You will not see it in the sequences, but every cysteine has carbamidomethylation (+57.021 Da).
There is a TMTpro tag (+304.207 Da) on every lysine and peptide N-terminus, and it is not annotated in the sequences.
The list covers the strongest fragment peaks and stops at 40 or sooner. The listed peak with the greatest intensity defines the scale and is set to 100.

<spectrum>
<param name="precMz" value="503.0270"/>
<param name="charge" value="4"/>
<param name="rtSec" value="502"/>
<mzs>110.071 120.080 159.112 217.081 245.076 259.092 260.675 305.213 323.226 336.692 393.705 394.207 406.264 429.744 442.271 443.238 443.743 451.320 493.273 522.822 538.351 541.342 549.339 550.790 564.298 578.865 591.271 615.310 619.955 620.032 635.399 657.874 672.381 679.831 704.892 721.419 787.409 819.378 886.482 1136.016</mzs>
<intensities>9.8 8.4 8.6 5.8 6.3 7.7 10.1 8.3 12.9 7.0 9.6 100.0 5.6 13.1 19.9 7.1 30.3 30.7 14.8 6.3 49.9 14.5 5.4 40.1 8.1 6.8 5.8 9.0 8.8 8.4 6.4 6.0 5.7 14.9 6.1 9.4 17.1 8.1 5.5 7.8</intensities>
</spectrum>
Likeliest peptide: HVMDVVDEELSK
Confidence: 0.99
Modifications: only the fixed ones; Chemical formula: C75[13C]14H147N17[15N]4O28S; Error: -0.4 ppm; Matched intensity: 72%; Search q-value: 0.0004; Protein: Lon protease homolog, mitochondrial (LONP1, P36776); Residues: 433-444; Organism: Homo sapiens; Neutral mass: 2008.079 Da; Order not shown by the fragments: none
Assignments:
H immonium	110.071
int DE-CO	217.081
int DE	245.076
int EE	259.092
y2-H2O^2	260.675
cleaved tag	305.213
b3^2	336.692
b4^2	394.207
b1	442.271
b5^2	443.743
y1	451.320
b6^2	493.273
y2	538.351
b2	541.342
b7^2	550.790
b8^2	615.310
b3	672.381
b9^2	679.831
b4	787.409
b5	886.482

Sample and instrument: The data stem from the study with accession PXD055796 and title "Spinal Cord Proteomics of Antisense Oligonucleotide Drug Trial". Organism: Homo sapiens. Conditions of this sample: run type: fraction series; material: spinal cord tissue; extract: high-pH reversed-phase peptide fraction; fraction: 58. For digestion, trypsin was used. Acquisition: HCD on Orbitrap Astral.